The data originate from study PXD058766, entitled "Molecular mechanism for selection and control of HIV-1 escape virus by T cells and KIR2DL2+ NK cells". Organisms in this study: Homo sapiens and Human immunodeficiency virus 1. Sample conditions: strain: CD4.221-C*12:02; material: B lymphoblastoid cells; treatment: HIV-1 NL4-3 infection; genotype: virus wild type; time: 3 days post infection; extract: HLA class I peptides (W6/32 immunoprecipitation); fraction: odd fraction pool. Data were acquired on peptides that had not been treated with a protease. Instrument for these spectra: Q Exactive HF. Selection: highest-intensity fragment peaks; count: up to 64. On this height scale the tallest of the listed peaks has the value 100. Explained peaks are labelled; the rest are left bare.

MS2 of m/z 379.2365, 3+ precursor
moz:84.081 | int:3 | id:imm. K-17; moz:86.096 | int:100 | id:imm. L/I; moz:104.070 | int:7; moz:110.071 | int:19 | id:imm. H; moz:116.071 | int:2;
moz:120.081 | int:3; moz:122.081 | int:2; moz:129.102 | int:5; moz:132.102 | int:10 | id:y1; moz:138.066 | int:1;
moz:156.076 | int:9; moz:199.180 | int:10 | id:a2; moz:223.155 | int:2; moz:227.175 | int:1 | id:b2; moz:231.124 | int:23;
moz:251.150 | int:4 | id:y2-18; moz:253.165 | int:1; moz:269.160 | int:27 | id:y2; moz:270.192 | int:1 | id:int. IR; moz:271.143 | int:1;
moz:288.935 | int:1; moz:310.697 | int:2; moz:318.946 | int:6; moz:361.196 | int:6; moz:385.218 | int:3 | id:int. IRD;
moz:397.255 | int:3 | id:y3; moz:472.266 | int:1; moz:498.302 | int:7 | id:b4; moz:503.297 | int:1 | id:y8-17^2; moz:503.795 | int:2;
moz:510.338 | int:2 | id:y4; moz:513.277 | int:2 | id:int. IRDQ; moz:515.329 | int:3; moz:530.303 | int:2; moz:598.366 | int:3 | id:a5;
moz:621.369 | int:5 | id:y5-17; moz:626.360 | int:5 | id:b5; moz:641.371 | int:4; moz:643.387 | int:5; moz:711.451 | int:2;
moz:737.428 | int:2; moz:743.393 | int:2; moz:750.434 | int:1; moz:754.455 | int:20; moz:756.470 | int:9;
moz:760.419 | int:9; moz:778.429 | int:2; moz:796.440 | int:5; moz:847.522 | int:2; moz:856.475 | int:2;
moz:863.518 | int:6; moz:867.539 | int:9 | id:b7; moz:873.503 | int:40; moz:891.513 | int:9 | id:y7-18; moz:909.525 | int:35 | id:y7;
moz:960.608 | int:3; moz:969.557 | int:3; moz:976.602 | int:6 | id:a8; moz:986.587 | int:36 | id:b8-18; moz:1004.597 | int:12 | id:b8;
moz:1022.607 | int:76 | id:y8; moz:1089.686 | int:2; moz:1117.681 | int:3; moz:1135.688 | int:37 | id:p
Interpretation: IIRDQIKHL [0.99]
Modifications: none
Chemical formula: C51H90N16O13
Bond coverage: 7 of 8
Neutral mass: 1134.688 Da